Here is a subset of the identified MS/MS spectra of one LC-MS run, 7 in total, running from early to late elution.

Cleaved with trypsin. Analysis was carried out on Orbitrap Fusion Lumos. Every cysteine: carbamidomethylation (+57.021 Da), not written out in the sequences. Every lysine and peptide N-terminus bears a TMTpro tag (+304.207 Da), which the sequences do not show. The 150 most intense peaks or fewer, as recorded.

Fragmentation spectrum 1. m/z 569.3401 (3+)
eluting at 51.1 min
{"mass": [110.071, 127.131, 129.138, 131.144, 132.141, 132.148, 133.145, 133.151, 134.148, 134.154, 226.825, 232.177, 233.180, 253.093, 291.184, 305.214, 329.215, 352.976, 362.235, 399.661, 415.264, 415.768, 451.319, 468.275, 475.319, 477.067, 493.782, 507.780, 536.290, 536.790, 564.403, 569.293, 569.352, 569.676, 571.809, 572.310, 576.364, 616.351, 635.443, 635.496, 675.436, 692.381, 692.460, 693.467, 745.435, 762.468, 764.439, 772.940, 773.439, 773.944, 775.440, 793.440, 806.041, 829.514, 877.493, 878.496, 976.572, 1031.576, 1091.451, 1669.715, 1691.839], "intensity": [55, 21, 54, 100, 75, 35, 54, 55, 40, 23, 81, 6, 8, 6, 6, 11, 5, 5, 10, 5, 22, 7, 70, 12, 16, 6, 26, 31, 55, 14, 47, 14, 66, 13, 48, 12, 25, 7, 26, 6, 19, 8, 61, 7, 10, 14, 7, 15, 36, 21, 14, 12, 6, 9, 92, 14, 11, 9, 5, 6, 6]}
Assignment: GITVSDHGAIK
Est. probability: 0.99
Elemental formula: C63[13C]14H130N16[15N]4O22
Mass error: -2.0 ppm
Matched intensity: 73%
What each peak is:
110.071  Imm-H
127.131  reporter
129.138  reporter
131.144  reporter
132.141  reporter
132.148  reporter
133.145  reporter
133.151  reporter
134.148  reporter
134.154  reporter
253.093  int(DH)
305.214  tag ion
362.235  b1
415.264  y5++
415.768  y5++ 13C
451.319  y1
475.319  b2
507.780  b7++
536.290  b8++
536.790  b8++ 13C
564.403  y2
571.809  b9++
572.310  b9++ 13C
576.364  b3
616.351  y9++
635.443  y3
675.436  b4
692.460  y4
693.467  y4 13C
762.468  b5
829.514  y5
877.493  b6
878.496  b6 13C
1031.576  y7

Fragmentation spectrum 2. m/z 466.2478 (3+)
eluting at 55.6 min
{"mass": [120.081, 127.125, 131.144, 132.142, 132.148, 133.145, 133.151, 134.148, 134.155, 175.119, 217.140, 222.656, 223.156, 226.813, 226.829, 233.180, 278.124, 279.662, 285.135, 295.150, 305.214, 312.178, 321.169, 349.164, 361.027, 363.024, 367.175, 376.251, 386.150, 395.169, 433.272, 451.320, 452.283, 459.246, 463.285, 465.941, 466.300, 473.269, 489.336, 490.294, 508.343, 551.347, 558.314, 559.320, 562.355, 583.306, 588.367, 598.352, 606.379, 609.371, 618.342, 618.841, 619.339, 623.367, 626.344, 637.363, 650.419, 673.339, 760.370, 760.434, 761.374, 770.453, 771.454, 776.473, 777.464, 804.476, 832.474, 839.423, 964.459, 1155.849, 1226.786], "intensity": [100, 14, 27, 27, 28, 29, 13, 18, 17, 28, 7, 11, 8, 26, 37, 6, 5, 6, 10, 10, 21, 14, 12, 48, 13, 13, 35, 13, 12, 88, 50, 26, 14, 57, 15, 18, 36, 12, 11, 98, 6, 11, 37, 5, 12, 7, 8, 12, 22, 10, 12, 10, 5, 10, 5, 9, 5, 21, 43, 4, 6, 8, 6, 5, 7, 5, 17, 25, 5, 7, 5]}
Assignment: QGFSDVFHR
Est. probability: 0.99
Elemental formula: C57[13C]7H94N16[15N]2O17
Mass error: -0.3 ppm
Matched intensity: 54%
What each peak is:
120.081  Imm-F
127.125  reporter
131.144  reporter
132.142  reporter
132.148  reporter
133.145  reporter
133.151  reporter
134.148  reporter
134.155  reporter
175.119  y1
279.662  y4++
285.135  int(FH)
295.150  y2-NH3
305.214  tag ion
312.178  y2
433.272  b1
459.246  y3
473.269  b2-NH3
490.294  b2
558.314  y4
559.320  y4 13C
609.371  a3
637.363  b3
673.339  y5
760.370  y6
761.374  y6 13C
839.423  b5
964.459  y8

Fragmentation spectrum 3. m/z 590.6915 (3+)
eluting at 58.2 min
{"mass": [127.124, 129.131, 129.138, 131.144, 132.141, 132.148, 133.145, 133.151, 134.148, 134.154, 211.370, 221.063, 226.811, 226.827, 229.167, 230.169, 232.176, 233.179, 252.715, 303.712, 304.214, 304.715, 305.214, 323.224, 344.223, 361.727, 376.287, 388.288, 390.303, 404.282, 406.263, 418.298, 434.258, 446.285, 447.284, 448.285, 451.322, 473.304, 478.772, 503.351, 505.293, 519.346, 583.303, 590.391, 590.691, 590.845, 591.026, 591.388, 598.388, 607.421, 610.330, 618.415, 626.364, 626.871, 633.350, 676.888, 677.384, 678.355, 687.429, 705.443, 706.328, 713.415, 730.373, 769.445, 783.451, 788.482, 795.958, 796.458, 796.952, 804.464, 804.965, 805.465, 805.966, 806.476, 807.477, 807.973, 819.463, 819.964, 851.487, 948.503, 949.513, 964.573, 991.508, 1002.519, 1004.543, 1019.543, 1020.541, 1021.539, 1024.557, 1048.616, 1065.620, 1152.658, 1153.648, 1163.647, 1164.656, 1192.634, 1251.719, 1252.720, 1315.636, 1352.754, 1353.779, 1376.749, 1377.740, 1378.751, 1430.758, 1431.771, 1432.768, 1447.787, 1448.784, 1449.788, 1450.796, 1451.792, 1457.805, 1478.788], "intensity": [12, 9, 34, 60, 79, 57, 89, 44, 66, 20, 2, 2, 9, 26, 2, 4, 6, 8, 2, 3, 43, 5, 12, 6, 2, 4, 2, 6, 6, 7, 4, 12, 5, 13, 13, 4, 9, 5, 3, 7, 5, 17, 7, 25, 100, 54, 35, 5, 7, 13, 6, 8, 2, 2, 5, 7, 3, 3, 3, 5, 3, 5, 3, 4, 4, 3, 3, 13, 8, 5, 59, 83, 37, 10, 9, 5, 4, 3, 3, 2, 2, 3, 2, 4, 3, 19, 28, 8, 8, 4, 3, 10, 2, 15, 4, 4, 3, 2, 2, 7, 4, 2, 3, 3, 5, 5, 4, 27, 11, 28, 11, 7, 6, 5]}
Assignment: LTVSTIEDKR
Est. probability: 0.99
Elemental formula: C65[13C]14H138N16[15N]4O24
Mass error: -1.0 ppm
Matched intensity: 52%
What each peak is:
127.124  reporter
129.131  reporter
129.138  reporter
131.144  reporter
132.141  reporter
132.148  reporter
133.145  reporter
133.151  reporter
134.148  reporter
134.154  reporter
304.214  y2++
304.715  y2++ 13C
305.214  tag ion
361.727  y3++
390.303  a1
418.298  b1
519.346  b2
590.691  precursor+++
591.026  precursor+++ 13C
607.421  y2
618.415  b3
626.364  y8++
626.871  y8++ 13C
676.888  y9++
677.384  y9++ 13C
687.429  b4-H2O
705.443  b4
788.482  b5-H2O
851.487  y4
964.573  y5
1048.616  b7
1065.620  y6
1152.658  y7
1163.647  b8
1164.656  b8 13C
1251.719  y8
1252.720  y8 13C

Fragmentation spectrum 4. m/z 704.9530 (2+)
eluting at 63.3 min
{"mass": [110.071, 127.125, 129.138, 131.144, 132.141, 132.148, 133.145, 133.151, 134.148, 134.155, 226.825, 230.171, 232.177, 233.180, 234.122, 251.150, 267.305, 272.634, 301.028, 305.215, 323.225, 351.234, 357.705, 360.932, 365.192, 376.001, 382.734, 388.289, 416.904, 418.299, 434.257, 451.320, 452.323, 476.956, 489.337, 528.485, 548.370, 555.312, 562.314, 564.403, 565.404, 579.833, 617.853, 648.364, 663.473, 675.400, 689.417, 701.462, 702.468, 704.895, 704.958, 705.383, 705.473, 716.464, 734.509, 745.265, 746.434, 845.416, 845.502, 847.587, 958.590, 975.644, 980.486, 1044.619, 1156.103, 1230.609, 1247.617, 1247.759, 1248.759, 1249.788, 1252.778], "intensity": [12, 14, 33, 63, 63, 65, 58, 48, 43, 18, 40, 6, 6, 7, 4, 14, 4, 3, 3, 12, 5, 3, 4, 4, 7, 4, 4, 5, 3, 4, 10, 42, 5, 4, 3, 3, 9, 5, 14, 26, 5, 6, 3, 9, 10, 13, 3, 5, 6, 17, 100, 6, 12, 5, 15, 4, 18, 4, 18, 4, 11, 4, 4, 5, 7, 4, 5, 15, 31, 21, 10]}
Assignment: EQIAVLK
Est. probability: 0.99
Elemental formula: C52[13C]14H115N11[15N]4O17
Mass error: -2.3 ppm
Matched intensity: 67%
What each peak is:
127.125  reporter
129.138  reporter
131.144  reporter
132.141  reporter
132.148  reporter
133.145  reporter
133.151  reporter
134.148  reporter
134.155  reporter
305.215  tag ion
434.257  b1
451.320  y1
452.323  y1 13C
562.314  b2
564.403  y2
565.404  y2 13C
663.473  y3
675.400  b3
704.958  precursor++
734.509  y4
746.434  b4
845.502  b5
847.587  y5
958.590  b6
975.644  y6

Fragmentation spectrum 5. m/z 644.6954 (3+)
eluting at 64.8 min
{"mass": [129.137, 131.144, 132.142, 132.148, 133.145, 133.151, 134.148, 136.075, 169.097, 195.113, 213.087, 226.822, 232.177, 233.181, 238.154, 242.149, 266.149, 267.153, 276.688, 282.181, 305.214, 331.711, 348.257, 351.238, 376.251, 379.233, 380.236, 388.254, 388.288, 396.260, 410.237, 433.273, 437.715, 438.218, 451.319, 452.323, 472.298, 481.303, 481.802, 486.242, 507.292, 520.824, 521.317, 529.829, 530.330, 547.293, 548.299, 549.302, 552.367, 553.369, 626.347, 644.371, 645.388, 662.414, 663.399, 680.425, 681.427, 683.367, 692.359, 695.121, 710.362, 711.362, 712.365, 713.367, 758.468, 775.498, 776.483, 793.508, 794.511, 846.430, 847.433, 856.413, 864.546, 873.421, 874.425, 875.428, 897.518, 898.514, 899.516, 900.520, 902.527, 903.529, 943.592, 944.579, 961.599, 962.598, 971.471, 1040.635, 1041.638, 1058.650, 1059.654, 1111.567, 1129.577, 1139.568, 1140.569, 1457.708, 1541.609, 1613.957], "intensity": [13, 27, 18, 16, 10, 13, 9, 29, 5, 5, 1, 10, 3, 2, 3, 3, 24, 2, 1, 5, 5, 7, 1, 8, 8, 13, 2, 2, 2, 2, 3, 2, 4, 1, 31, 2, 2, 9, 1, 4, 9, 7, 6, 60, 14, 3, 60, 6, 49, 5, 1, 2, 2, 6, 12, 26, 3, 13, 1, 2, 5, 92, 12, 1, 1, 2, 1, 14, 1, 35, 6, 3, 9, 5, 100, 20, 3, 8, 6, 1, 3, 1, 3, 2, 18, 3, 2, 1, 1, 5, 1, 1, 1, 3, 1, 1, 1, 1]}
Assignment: AGDYYPPALQTK
Est. probability: 0.99
Elemental formula: C77[13C]14H140N16[15N]4O25
Mass error: -0.3 ppm
Matched intensity: 91%
What each peak is:
129.137  reporter
131.144  reporter
132.142  reporter
132.148  reporter
133.145  reporter
133.151  reporter
134.148  reporter
136.075  Imm-Y
169.097  int(PA)
195.113  int(PP)
242.149  int(LQ)
266.149  int(PPA)
267.153  int(PPA) 13C
276.688  y2++
282.181  int(PAL)
305.214  tag ion
331.711  y3-H2O++
348.257  a1
376.251  b1
379.233  int(PPAL)
380.236  int(PPAL) 13C
388.254  y4-H2O++
410.237  int(PALQ)
433.273  b2
451.319  y1
452.323  y1 13C
472.298  y6-H2O++
481.303  y6++
481.802  y6++ 13C
507.292  int(PPALQ)
520.824  y7-H2O++
521.317  y7-NH3++
529.829  y7++
530.330  y7++ 13C
548.299  b3
549.302  b3 13C
552.367  y2
553.369  y2 13C
662.414  y3-H2O
663.399  y3-NH3
680.425  y3
681.427  y3 13C
683.367  a4
711.362  b4
712.365  b4 13C
713.367  b4 13C2
775.498  y4-H2O
776.483  y4-NH3
793.508  y4
794.511  y4 13C
846.430  a5
847.433  a5 13C
856.413  b5-H2O
864.546  y5
874.425  b5
875.428  b5 13C
943.592  y6-H2O
944.579  y6-NH3
961.599  y6
962.598  y6 13C
971.471  b6
1040.635  y7-H2O
1041.638  y7-H2O 13C
1058.650  y7
1059.654  y7 13C
1111.567  a8
1139.568  b8
1140.569  b8 13C

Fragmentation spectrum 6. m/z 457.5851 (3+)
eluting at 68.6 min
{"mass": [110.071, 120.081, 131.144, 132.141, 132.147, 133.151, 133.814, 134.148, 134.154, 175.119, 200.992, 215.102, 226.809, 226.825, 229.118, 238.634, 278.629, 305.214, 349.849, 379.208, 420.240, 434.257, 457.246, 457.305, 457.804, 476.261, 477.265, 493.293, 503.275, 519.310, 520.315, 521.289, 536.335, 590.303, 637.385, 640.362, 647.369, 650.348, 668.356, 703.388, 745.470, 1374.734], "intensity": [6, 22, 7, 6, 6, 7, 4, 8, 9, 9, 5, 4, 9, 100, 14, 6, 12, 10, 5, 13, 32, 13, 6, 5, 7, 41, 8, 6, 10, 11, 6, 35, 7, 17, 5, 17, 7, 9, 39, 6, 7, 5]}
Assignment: ESFLNPGFR
Est. probability: 0.99
Elemental formula: C57[13C]7H96N14[15N]2O17
Mass error: +1.4 ppm
Matched intensity: 54%
What each peak is:
120.081  Imm-F
131.144  reporter
132.141  reporter
132.147  reporter
133.151  reporter
134.148  reporter
134.154  reporter
175.119  y1
238.634  y4++
305.214  tag ion
379.208  y3
434.257  b1
476.261  y4
477.265  y4 13C
493.293  a2
503.275  b2-H2O
521.289  b2
590.303  y5
640.362  a3
650.348  b3-H2O
668.356  b3
703.388  y6

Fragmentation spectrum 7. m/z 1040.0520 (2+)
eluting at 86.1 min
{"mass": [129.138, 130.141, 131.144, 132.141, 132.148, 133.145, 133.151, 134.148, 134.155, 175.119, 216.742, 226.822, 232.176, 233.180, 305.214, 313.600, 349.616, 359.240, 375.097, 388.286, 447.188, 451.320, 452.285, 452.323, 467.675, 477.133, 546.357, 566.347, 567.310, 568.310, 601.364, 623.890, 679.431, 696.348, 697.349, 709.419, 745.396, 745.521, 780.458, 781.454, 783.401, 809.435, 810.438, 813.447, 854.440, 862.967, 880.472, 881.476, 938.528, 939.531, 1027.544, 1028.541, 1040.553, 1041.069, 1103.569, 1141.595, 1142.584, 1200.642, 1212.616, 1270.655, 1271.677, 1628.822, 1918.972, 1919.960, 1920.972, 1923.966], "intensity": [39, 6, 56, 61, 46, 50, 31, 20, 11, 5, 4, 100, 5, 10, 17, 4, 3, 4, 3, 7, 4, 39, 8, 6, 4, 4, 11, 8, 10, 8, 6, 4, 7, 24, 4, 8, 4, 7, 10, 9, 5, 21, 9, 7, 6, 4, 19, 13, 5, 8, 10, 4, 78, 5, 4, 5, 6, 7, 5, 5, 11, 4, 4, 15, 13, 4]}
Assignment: FDEIAFNAGMLDK
Est. probability: 0.99
Elemental formula: C82[13C]14H149N17[15N]4O27S
Mass error: -5.2 ppm
Matched intensity: 57%
What each peak is:
129.138  reporter
130.141  reporter
131.144  reporter
132.141  reporter
132.148  reporter
133.145  reporter
133.151  reporter
134.148  reporter
134.155  reporter
305.214  tag ion
451.320  y1
452.285  b1
452.323  y1 13C
566.347  y2
567.310  b2
679.431  y3
696.348  b3
697.349  b3 13C
809.435  b4
810.438  b4 13C
880.472  b5
881.476  b5 13C
938.528  y6
1027.544  b6
1028.541  b6 13C
1141.595  b7
1212.616  b8